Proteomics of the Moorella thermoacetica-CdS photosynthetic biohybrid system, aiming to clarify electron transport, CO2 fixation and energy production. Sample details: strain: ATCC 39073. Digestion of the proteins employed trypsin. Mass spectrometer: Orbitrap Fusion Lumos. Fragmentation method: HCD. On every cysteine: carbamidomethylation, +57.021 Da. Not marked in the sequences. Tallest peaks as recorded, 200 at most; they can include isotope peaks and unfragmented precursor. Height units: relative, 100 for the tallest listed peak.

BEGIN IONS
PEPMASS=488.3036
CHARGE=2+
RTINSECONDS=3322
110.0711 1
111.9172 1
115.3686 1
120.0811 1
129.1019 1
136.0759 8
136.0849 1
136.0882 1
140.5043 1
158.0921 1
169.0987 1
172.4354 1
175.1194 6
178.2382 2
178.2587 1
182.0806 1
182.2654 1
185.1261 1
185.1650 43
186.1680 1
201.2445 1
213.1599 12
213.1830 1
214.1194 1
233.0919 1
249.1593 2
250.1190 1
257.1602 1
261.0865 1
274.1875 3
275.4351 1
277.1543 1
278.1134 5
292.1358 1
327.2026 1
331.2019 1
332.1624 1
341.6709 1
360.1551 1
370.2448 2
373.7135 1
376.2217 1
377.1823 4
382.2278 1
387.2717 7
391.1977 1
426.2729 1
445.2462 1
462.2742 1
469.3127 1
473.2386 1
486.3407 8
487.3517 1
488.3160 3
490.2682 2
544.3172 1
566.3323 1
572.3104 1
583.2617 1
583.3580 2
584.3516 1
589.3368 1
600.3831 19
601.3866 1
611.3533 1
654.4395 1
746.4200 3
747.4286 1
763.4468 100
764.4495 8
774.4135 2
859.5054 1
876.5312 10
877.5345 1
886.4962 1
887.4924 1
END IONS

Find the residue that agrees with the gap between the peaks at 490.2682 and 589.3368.
The gap comes to 99.0686. The residue that fits is valine (V), residue mass 99.0684.

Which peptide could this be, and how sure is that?
- VIYNVLVR - confident

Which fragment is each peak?
763.45 is y6, 185.17 is a2, 600.38 is y5, 213.16 is b2, 876.53 is y7, 136.08 is Y immonium, 764.45 is y6 13C, 486.34 is y4, 387.27 is y3, 175.12 is y1, 278.11 is YN internal, 377.18 is YNV internal, 274.19 is y2, 746.42 is y6-NH3, 490.27 is b4, 249.16 is IY-CO internal, 583.36 is y5-NH3, 370.24 is y3-NH3, 877.53 is y7 13C, 601.39 is y5 13C, 186.17 is a2 13C, 589.34 is b5, 327.20 is NVL internal, 257.16 is y2-NH3, 382.23 is y6^2, 859.51 is y7-NH3, 277.15 is IY internal, 473.24 is b4-NH3, 214.12 is NV internal, 373.71 is y6-NH3^2, 250.12 is YN-CO internal, 376.22 is b3, 158.09 is y1-NH3, 391.20 is IYN internal, 572.31 is b5-NH3, 426.27 is NVLV internal, 469.31 is y4-NH3, 462.27 is a4, 747.43 is y6-NH3 13C